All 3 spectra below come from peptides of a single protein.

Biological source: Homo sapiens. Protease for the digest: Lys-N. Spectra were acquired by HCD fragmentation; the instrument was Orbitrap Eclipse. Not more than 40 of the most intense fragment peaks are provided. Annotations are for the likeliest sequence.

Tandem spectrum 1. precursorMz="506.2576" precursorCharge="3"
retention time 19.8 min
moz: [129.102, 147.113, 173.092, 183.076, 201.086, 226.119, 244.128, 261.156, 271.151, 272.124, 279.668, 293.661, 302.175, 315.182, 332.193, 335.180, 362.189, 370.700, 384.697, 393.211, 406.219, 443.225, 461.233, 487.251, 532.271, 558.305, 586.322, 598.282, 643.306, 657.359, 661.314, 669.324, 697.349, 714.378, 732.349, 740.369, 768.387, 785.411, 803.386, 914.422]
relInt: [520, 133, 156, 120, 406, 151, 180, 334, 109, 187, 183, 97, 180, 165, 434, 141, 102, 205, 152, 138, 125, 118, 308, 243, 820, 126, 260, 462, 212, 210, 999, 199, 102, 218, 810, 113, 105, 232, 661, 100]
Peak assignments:
147.113  y(1)
261.156  y(2)
332.193  y(3)
461.233  y(4)
532.271  y(5)
661.314  y(6)
732.349  y(7)
803.386  y(8)
129.102  b(2)^2
487.251  b(4)
244.128  b(4)^2
586.322  b(5)
293.661  b(5)^2
714.378  b(6)
785.411  b(7)
393.211  b(7)^2
443.225  y(4)-H2O
643.306  y(6)-H2O
914.422  y(9)-NH3
697.349  b(6)-NH3
768.387  b(7)-NH3
384.697  b(7)-NH3^2
173.092  int(AE-CO)
183.076  int(AE-H2O)
201.086  int(AE)
272.124  int(AAE)
Top hit: KKDDVQAAEAEANK
Match confidence: firm
Other possibilities: none in contention

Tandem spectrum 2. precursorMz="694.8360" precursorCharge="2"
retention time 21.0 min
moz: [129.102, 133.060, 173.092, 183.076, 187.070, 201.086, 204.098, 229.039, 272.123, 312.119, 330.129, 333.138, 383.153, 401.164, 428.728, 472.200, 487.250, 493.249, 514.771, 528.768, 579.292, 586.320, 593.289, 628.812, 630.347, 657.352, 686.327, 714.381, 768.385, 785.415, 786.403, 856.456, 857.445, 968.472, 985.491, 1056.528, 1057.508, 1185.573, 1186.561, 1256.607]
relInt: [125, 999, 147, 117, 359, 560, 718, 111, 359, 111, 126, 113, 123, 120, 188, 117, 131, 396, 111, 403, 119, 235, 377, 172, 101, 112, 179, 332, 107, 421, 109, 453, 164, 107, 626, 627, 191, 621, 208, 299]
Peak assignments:
133.060  y(1)
204.098  y(2)
333.138  y(3)
487.250  b(4)
586.320  b(5)
714.381  b(6)
785.415  b(7)
856.456  b(8)
428.728  b(8)^2
985.491  b(9)
493.249  b(9)^2
1056.528  b(10)
528.768  b(10)^2
1185.573  b(11)
593.289  b(11)^2
1256.607  b(12)
628.812  b(12)^2
187.070  y(2)-NH3
768.385  b(7)-NH3
968.472  b(9)-NH3
686.327  p-NH3^2
173.092  int(AE-CO)
183.076  int(AE-H2O)
201.086  int(AE)
272.123  int(AAE)
330.129  int(DDV)
401.164  int(AEAE)
Top hit: KKDDVQAAEAEAN
Match confidence: firm
Other possibilities: none in contention

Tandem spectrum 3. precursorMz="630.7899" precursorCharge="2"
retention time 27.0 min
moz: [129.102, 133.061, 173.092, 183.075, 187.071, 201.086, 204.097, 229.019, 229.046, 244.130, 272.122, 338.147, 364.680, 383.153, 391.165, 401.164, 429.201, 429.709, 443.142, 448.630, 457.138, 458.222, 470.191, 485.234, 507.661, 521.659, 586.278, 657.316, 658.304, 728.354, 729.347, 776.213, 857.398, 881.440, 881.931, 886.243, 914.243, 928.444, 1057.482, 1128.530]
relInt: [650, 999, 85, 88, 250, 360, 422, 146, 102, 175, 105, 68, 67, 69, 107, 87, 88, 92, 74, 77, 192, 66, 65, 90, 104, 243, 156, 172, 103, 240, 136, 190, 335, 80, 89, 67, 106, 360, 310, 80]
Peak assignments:
133.061  y(1)
204.097  y(2)
244.130  b(2)
458.222  b(4)
586.278  b(5)
657.316  b(6)
728.354  b(7)
364.680  b(7)^2
857.398  b(8)
429.201  b(8)^2
928.444  b(9)
1057.482  b(10)
1128.530  b(11)
187.071  y(2)-NH3
173.092  int(AE-CO)
183.075  int(AE-H2O)
201.086  int(AE)
272.122  int(AAE)
401.164  int(AEAE)
Top hit: KDDVQAAEAEAN
Match confidence: firm
Other possibilities: none in contention

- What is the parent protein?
  Neuromodulin (GAP43, P17677).

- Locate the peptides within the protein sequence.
  KKDDVQAAEAEAN (55-67), KKDDVQAAEAEANK (55-68), KDDVQAAEAEAN (56-67).

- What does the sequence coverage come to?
  The sequence coverage is 14 of 238 residues, equal to 6%.